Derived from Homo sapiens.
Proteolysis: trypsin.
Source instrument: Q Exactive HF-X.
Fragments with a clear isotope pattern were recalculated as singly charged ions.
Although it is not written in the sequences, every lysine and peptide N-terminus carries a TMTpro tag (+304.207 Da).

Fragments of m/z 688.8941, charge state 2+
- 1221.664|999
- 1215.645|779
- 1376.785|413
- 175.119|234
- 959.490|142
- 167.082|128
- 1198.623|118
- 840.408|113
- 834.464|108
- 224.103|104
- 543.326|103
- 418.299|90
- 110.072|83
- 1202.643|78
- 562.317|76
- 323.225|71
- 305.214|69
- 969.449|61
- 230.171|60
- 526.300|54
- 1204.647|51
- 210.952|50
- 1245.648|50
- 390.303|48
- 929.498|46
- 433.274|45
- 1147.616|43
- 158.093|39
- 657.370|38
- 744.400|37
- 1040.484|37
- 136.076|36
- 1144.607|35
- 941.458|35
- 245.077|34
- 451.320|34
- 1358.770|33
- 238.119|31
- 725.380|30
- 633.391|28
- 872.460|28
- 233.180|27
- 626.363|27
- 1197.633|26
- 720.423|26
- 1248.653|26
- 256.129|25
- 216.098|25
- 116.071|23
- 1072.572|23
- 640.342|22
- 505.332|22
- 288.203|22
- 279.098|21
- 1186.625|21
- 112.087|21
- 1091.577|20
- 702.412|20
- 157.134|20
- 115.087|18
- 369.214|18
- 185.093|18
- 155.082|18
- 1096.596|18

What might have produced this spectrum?
LSQSNPSALR
Confidence in the match: almost certain, 99%
Competing matches: n/a

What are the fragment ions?
112.087 -> imm R-17; 158.093 -> y1-17; 175.119 -> y1; 238.119 -> int(PSA-18); 256.129 -> int(PSA); 288.203 -> y2; 305.214 -> cleaved tag; 369.214 -> int(PSAL); 390.303 -> a1; 418.299 -> b1; 505.332 -> b2; 526.300 -> y5-17; 543.326 -> y5; 633.391 -> b3; 640.342 -> y6-17; 657.370 -> y6; 702.412 -> b4-18; 720.423 -> b4; 744.400 -> y7; 834.464 -> b5; 872.460 -> y8; 959.490 -> y9; 1376.785 -> parent

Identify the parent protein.
Transitional endoplasmic reticulum ATPase (VCP, P55072), residues 456 to 465.